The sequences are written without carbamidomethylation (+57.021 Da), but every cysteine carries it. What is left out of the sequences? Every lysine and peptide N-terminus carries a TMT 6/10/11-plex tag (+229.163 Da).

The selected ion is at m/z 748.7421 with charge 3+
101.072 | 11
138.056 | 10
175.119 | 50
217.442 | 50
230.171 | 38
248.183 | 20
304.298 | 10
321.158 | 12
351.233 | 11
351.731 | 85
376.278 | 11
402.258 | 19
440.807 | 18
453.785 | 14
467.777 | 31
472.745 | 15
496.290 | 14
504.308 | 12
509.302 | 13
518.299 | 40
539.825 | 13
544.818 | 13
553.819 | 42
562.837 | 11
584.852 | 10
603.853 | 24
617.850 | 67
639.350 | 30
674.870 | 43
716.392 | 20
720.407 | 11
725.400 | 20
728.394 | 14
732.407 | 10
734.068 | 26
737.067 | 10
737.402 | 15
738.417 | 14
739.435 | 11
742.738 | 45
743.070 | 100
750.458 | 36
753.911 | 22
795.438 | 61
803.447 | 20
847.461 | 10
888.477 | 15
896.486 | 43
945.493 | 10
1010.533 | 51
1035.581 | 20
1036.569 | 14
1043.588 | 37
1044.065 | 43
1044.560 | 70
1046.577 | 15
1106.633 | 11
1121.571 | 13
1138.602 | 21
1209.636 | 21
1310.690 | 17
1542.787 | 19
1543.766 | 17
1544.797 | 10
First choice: KDTMTAQNTGVSTLYR (firm)
Backbone bonds with an ion: 11 of 15; Observed mass: 2243.204 Da; Residues the ladder does not order: K1-D2, S12-Y15
Ion assignments: 743.070 parent-NH3³⁺, 351.731 b2²⁺, 617.850 b7²⁺, 795.438 y7, 1010.533 y9, 175.119 y1, 742.738 parent-H2O³⁺, 674.870 b8²⁺, 896.486 y8, 553.819 b6²⁺, 518.299 b5²⁺, 230.171 whole tag, 467.777 b4²⁺, 639.350 y5, 753.911 b10²⁺, 1138.602 y10, 1209.636 y11, 716.392 b9-H2O²⁺, 1035.581 b5, 803.447 b11²⁺, 725.400 b9²⁺, 402.258 b3²⁺, 1542.787 y14, 1310.690 y12, 888.477 b13-H2O²⁺, 738.417 y6, 1121.571 y10-NH3, 509.302 b5-H2O²⁺, 544.818 b6-H2O²⁺, 321.158 y2-NH3, 101.072 Imm-Q, 720.407 y6-H2O, 1106.633 b6

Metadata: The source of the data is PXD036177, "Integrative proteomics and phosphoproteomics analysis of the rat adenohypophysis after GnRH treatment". The sample derives from Rattus norvegicus. Conditions of this sample: material: adenohypophysis; multiplexed conditions: negative control and GnRH (gonadorelin) treated. Peptides were produced with trypsin as the protease. Instrument and fragmentation method: Q Exactive HF, HCD.